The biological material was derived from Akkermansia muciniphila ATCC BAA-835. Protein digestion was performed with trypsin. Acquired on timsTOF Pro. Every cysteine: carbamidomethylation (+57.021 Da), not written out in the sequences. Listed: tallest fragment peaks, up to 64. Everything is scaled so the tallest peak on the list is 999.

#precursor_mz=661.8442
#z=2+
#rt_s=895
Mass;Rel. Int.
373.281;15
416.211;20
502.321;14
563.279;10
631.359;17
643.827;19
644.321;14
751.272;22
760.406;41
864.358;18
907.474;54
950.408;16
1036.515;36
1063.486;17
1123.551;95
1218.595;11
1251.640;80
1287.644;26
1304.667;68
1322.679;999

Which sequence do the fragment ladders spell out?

The uncharged mass of the precursor at m/z 661.8442 (2+) is 1321.674 Da.

y series, C-terminal residue first, counted from water plus a proton (19.018):
y? 373.281: +354.263 = an unread stretch
y? 502.321: +129.040 = E
y? 631.359: +129.038 = E
y? 760.406: +129.047 = E
y? 907.474: +147.068 = F
y? 1036.515: +129.041 = E
y? 1123.551: +87.036 = S
y? 1251.640: +128.089 = K
Final y -> MH+: 71.04 = A

Beginning at a proton (1.007), read the b ions from the N-terminus:
b? 416.211: +415.204 = an unread stretch
b? 563.279: +147.068 = F
b? 950.408: +387.129 = an unread stretch
b? 1063.486: +113.078 = L/I
Difference between MH+ less water and the last b ion: 241.18 = a gap, perhaps K + L/I

From these steps alone: AKSEFEEEL[241.18]. Each L may be isoleucine.

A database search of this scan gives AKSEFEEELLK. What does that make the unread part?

LK weighs 241.179, for the gap of 241.18.
Total: 1321.677 Da calculated, 1321.674 Da from the precursor.

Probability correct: 99%
Fragment ions:
mz,ion
373.281,y3
416.211,b4
502.321,y4
563.279,b5
631.359,y5
760.406,y6
907.474,y7
950.408,b8
1036.515,y8
1063.486,b9
1123.551,y9
1251.640,y10
1322.679,prec